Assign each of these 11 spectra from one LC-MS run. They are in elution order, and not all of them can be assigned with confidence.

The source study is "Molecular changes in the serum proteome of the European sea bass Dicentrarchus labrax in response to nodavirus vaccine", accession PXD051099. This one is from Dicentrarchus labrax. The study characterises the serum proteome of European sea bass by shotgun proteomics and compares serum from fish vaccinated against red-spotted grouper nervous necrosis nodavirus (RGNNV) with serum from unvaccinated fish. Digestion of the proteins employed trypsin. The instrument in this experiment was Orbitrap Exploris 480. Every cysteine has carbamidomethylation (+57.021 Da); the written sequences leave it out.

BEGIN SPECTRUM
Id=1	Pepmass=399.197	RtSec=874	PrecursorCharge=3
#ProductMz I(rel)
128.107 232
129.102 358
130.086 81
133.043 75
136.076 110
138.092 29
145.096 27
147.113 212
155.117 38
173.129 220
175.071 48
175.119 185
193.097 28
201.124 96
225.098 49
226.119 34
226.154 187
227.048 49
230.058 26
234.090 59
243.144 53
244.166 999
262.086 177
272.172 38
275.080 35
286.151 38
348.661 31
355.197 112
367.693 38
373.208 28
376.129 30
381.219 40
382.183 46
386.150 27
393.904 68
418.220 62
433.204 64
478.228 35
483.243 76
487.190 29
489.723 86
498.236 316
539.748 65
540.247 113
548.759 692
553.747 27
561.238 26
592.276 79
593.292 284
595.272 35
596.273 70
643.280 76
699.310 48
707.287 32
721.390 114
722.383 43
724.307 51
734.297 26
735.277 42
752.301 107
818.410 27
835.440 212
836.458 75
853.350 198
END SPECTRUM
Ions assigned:
  147.113 y1
  244.166 y2
  373.208 y3
  593.292 y5
  721.390 y6
  835.440 y7
  418.220 y7^2+
  498.236 y8^2+
  548.759 y9^2+
  201.124 b2
  129.102 y1-H2O
  130.086 y1-NH3
  226.154 y2-H2O
  355.197 y3-H2O
  818.410 y7-NH3
  489.723 y8-NH3^2+
  539.748 y9-H2O^2+
  540.247 y9-NH3^2+
  643.280 b6-NH3
  173.129 a2
  234.090 int TC-CO
  243.144 int NK
  262.086 int TC
  275.080 int CN
  376.129 int TCN
  478.228 int KGYE
  133.043 immonium C(cam)
  136.076 immonium Y
Likeliest peptide: VTCNKGYEPK
Probability correct: 99%

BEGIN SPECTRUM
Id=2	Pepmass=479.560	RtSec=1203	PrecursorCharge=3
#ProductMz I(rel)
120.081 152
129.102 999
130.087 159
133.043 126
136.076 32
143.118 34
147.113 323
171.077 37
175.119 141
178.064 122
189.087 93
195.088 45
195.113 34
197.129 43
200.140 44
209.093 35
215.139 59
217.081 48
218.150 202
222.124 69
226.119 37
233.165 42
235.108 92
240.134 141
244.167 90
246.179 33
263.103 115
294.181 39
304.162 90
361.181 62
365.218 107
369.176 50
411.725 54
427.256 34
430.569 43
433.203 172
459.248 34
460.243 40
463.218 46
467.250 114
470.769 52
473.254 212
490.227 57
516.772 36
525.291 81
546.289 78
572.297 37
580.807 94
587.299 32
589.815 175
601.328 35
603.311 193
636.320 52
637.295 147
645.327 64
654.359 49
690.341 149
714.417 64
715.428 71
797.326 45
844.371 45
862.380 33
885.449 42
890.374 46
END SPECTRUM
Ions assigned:
  175.119 y1
  304.162 y2
  433.203 y3
  546.289 y4
  603.311 y5
  690.341 y6
  587.299 b5
  133.043 immonium C(cam)
Likeliest peptide: LKSEECSGLEER
Probability correct: 90%

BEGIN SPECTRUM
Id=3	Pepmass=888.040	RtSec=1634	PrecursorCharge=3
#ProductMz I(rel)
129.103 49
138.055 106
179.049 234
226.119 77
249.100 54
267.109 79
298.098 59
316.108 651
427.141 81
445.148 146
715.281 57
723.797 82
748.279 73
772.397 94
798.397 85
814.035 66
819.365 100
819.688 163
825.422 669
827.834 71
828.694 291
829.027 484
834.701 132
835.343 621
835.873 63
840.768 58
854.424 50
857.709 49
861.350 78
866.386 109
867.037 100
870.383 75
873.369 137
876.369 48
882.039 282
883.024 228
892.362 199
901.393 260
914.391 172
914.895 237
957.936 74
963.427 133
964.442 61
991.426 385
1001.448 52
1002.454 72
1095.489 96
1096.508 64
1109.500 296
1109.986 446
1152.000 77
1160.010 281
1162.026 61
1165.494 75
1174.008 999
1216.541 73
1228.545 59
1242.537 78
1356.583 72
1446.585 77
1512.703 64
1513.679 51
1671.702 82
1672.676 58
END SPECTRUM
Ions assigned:
  179.049 y1
  316.108 y2
  445.148 y3
  861.350 y7
  1446.585 y12
  723.797 y12^2+
  1671.702 y15
  914.391 y17^2+
  835.343 b7
  892.362 b8
  991.426 b9
  1216.541 b12
  901.393 b17^2+
  957.936 b18^2+
  1001.448 b19^2+
  1109.500 b21^2+
  1174.008 b22^2+
  1242.537 b23^2+
  298.098 y2-H2O
  427.141 y3-H2O
  715.281 y12-NH3^2+
  827.834 y15-NH3^2+
  1165.494 b22-NH3^2+
  882.039 p-H2O^3+
  226.119 int PGA
  249.100 int EH-H2O
  267.109 int EH
  914.895 y17^2+ 13C
Likeliest peptide: TRSCNTDGVPGAPCRGDISSEEHC
Probability correct: 90%

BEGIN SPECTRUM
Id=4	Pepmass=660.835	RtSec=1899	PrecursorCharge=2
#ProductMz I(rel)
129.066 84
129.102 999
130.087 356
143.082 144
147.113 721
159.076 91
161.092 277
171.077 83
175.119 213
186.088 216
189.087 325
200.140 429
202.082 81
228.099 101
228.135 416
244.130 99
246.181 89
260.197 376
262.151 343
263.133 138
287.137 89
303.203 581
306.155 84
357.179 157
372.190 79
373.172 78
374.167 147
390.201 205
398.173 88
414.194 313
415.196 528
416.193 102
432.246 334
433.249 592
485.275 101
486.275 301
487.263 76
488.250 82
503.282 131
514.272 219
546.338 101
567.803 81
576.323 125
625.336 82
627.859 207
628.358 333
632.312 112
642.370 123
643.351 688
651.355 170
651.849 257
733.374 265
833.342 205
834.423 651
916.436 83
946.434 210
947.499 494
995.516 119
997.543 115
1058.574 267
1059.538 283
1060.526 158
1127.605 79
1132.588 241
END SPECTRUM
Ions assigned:
  147.113 y1
  390.201 y3
  503.282 y4
  733.374 y6
  834.423 y7
  947.499 y8
  1132.588 y10
  189.087 b2
  374.167 b4
  1059.538 b10
  129.102 y1-H2O
  130.087 y1-NH3
  244.130 y2-H2O
  372.190 y3-H2O
  373.172 y3-NH3
  485.275 y4-H2O
  171.077 b2-H2O
  228.099 b3-H2O
  161.092 a2
  287.137 int TGQ
  357.179 int IQD
Likeliest peptide: STGQLTTEIQDK
Probability correct: 99%

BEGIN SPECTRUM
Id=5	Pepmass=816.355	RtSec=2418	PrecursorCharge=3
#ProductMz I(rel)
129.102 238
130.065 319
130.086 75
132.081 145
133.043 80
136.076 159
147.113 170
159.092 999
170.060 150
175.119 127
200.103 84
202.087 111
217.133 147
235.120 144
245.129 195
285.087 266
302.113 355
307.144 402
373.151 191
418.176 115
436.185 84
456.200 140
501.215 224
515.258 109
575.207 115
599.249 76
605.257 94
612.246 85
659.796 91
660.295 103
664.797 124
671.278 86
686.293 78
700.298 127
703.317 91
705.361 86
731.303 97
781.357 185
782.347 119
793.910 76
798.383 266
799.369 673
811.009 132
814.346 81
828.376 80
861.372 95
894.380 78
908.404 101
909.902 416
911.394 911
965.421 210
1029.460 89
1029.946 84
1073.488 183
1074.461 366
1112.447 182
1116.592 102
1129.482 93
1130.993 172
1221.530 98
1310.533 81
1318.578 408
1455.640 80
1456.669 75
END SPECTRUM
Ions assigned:
  147.113 y1
  307.144 y2
  436.185 y3
  599.249 y4
  700.298 y5
  814.346 y6
  911.394 y7
  456.200 y7^2+
  1074.461 y8
  1221.530 y9
  1318.578 y10
  659.796 y10^2+
  1455.640 y11
  861.372 y13^2+
  909.902 y14^2+
  1073.488 y17^2+
  1130.993 y18^2+
  302.113 b2
  373.151 b3
  501.215 b4
  1129.482 b9
  129.102 y1-H2O
  130.086 y1-NH3
  418.176 y3-H2O
  894.380 y7-NH3
  965.421 y15-NH3^2+
  1029.460 y16-NH3^2+
  612.246 b5-NH3
  1112.447 b9-NH3
  605.257 b10-NH3^2+
  200.103 int AQ
  217.133 int PF-CO
  235.120 int PH
  245.129 int PF
  133.043 immonium C(cam)
  136.076 immonium Y
  159.092 immonium W
  660.295 y10^2+ 13C
Likeliest peptide: WDAQQPHEHPFYPNTYECK
Probability correct: 99%

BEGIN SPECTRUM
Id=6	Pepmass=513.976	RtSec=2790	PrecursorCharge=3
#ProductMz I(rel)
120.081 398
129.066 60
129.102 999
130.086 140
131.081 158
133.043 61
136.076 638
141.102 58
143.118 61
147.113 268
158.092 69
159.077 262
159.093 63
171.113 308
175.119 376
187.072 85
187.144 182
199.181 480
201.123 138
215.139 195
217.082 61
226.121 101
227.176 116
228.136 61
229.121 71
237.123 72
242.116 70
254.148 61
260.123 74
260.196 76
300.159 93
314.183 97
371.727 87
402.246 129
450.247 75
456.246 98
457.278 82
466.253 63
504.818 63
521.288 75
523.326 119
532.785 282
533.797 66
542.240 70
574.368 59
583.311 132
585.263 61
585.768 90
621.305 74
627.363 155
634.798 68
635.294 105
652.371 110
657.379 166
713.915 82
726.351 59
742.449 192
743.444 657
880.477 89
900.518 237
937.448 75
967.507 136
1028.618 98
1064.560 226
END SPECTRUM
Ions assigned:
  147.113 y1
  260.196 y2
  742.449 y8
  371.727 y8^2+
  900.518 y10
  1028.618 y11
  657.379 y14^2+
  713.915 y15^2+
  227.176 b2
  129.102 y1-H2O
  130.086 y1-NH3
  199.181 a2
Likeliest peptide: ILDAVKGTPAGSVALK
Probability correct: 90%

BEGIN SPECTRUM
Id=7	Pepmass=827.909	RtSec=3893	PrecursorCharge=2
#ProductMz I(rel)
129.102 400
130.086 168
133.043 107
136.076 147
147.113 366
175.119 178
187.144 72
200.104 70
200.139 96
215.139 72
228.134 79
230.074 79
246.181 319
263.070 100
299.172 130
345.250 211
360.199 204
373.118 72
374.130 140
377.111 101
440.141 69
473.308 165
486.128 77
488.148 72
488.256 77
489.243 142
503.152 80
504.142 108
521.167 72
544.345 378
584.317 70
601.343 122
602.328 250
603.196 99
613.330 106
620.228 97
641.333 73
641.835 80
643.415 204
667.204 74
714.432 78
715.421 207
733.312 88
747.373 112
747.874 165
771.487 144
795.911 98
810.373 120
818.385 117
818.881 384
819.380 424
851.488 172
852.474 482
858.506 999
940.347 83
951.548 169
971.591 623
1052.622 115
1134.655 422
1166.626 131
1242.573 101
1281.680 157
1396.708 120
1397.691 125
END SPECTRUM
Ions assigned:
  147.113 y1
  246.181 y2
  345.250 y3
  473.308 y4
  544.345 y5
  643.415 y6
  858.506 y8
  971.591 y9
  1134.655 y10
  1281.680 y11
  1396.708 y12
  374.130 b4
  521.167 b5
  129.102 y1-H2O
  130.086 y1-NH3
  747.373 y13-NH3^2+
  503.152 b5-H2O
  504.142 b5-NH3
  620.228 b6-CH4SO
  667.204 b6-NH3
  733.312 b7-CH4SO
  795.911 p-CH4SO^2+
  200.104 int AQ
  200.139 int QV-CO
  228.134 int QV
  263.070 int DM(+15.99)
  299.172 int QVA
  377.111 int NDM(+15.99)
  136.076 immonium Y
  747.874 y13-NH3^2+ 13C
Likeliest peptide: GSNDM(+15.99)YLSQVAQVVK
Probability correct: 99%

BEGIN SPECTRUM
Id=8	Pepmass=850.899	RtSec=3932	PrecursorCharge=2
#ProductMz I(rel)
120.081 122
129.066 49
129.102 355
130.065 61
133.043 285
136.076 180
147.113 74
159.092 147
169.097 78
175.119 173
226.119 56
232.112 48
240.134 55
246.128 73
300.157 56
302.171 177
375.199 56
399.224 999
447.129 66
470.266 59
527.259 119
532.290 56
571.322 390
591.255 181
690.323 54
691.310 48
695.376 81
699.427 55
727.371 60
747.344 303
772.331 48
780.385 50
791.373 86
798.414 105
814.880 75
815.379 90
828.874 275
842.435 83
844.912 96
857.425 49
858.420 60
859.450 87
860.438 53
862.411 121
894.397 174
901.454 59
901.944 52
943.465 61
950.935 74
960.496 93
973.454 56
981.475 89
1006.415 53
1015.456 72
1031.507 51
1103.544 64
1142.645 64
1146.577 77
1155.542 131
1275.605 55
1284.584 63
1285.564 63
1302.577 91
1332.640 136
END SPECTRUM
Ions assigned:
  302.171 y3
  399.224 y4
  470.266 y5
  695.376 y7
  842.435 y8
  1006.415 b8
  1302.577 b11
  1284.584 b11-H2O
  1285.564 b11-NH3
  691.310 b12-H2O^2+
  120.081 immonium F
  159.092 immonium W
Likeliest peptide: EEWDKGNFPQAPPSV
Probability correct: 90%
Probable second peptide in the scan: VSAEALKTDILCGNDVATVPDM(+15.99)GR, 3+, precursor 850.08. Ions: y1 175.119, y5 591.255, y6 690.323, y7 791.373, y8 862.411

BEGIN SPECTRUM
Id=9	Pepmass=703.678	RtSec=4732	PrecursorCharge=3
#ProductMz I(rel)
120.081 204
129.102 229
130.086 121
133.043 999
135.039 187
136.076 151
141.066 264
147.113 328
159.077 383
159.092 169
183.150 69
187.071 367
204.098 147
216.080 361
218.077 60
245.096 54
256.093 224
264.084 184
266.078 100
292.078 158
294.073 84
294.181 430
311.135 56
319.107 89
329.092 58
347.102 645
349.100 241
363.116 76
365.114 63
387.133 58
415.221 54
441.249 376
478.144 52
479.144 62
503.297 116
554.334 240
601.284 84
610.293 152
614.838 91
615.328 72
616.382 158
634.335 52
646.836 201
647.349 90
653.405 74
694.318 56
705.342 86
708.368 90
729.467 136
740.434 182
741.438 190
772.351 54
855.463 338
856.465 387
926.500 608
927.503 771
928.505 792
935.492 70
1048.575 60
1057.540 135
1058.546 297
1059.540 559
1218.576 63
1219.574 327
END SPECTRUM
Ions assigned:
  503.297 y4
  616.382 y5
  729.467 y6
  120.081 immonium F
  133.043 immonium C(cam)
  159.092 immonium W
Likeliest peptide: VFCDQSTQNGGWLLIQSR
Probability correct: 60%
Probable second peptide in the scan: GECMADSVLFFK, 2+, precursor 702.32. Ions: y1 147.113, b2 187.071, y2 294.181, b3 347.102, y3 441.249, b4 478.144, y4 554.334, y5 653.405, y6 740.434, y7 855.463, y8 926.500, y9 1057.540

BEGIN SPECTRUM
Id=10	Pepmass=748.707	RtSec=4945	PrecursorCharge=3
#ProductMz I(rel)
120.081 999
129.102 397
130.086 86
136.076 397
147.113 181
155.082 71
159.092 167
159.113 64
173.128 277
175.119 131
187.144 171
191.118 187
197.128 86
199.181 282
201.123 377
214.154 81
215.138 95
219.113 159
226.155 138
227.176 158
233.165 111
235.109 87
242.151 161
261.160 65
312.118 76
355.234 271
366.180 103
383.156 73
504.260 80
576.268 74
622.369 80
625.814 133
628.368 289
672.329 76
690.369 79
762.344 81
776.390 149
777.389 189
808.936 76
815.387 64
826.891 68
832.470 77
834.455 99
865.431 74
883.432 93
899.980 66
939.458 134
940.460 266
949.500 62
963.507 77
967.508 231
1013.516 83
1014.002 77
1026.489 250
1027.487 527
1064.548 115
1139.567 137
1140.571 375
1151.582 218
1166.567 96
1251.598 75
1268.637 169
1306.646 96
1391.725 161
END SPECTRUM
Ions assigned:
  147.113 y1
  504.260 y4
  762.344 y6
  1166.567 y10
  826.891 y14^2+
  883.432 y15^2+
  1013.516 y17^2+
  219.113 b2
  366.180 b3
  129.102 y1-H2O
  130.086 y1-NH3
  191.118 a2
  120.081 immonium F
Likeliest peptide: AFFIIDQDKSGFIEEDELK
Probability correct: 90%
Probable second peptide in the scan: ILQLSYSLNSEAR, 2+, precursor 747.40. Ions: y1 175.119, b2 227.176, b3 355.234, y7 776.390, y8 939.458, y9 1026.489, y10 1139.567

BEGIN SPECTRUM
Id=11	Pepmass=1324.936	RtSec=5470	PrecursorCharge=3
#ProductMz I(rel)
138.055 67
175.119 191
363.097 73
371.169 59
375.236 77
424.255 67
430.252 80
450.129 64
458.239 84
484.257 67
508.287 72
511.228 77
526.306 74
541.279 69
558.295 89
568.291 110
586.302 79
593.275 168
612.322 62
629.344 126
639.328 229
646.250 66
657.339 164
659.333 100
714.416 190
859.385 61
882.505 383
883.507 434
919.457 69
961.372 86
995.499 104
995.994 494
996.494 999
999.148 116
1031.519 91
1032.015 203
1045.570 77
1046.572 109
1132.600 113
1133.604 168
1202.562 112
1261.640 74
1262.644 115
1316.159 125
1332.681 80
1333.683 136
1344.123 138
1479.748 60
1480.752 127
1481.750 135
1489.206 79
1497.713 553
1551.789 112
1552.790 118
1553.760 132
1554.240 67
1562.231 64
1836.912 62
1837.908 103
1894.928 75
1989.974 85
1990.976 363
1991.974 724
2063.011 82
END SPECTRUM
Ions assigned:
  175.119 y1
  458.239 y4
  593.275 y10^2+
  1202.562 y20^2+
  1344.123 y23^2+
  1497.713 y26^2+
  1562.231 y27^2+
  363.097 b3
  450.129 b4
  1489.206 y26-NH3^2+
  646.250 b6-H2O
  961.372 b8-H2O
Likeliest peptide: CSDSLTWEPPIPADLQCINENTFVPEGQCRPGER
Probability correct: 90%